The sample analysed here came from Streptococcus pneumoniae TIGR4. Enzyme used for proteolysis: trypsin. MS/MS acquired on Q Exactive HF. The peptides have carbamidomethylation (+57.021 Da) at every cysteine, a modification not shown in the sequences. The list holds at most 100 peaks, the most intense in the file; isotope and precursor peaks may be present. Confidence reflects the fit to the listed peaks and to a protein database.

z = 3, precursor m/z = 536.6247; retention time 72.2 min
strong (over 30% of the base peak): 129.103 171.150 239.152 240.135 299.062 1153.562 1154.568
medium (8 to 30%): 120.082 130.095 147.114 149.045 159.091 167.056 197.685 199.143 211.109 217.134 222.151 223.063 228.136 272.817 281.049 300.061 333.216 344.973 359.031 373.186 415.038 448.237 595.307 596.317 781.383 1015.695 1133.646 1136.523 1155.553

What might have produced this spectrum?
VVQKPFQWFDSVK
Posterior probability: 99%
Next best: none

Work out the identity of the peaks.
ion	m/z
imm F	120.082
y1-H2O	129.103
y1	147.114
imm W	159.091
a2	171.150
b2	199.143
y3	333.216
int. PFQ	373.186
y4	448.237
y5	595.307
y6	781.383
y9-NH3	1136.523
y9	1153.562
y9 isotope	1154.568

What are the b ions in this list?
b2.